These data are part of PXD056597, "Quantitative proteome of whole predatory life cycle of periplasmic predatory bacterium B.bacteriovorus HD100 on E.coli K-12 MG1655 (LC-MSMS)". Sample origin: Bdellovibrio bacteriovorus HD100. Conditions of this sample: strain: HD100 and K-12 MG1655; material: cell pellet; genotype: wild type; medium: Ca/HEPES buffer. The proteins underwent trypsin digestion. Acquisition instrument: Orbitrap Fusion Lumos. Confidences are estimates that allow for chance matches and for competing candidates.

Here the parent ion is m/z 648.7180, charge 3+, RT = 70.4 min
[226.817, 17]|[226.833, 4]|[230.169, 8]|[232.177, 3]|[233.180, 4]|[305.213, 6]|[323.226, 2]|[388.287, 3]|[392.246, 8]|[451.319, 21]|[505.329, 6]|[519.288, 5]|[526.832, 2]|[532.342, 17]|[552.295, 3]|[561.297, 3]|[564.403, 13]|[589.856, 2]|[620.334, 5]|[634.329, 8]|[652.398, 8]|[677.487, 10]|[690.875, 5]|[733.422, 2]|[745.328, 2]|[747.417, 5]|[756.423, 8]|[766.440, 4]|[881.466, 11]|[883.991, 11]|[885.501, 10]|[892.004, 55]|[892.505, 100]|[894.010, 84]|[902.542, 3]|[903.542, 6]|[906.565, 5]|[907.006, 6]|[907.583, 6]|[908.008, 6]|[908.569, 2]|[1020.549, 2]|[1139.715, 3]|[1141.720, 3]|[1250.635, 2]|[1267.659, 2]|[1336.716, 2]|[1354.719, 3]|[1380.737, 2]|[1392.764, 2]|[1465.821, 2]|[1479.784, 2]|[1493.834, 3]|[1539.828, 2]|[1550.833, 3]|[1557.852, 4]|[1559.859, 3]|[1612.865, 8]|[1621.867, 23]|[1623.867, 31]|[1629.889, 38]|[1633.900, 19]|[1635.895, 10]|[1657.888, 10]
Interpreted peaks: {"305.21": "tag ion", "392.25": "b_1", "451.32": "y_1", "505.33": "b_2", "519.29": "b_6++", "532.34": "y_6++", "561.30": "b_7-NH3++", "564.40": "y_2", "589.86": "y_7++", "634.33": "b_8++", "652.40": "b_3", "677.49": "y_3", "690.88": "b_9++", "747.42": "b_10++", "766.44": "b_4", "881.47": "b_5", "907.58": "y_5", "1020.55": "b_6-NH3", "1250.64": "b_8-NH3", "1267.66": "b_8", "1380.74": "b_9", "1465.82": "a_10", "1493.83": "b_10"}
Best match: (+304.21)-SLFNDRTELLK(+304.21) (confidence 99%)
PTMs: a TMTpro tag on the N-terminus and a TMTpro tag on K11 | Elemental formula: C75[13C]14H148N18[15N]4O25 | Bonds covered: 9 of 10 | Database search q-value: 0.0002 | Organism: Bdellovibrio bacteriovorus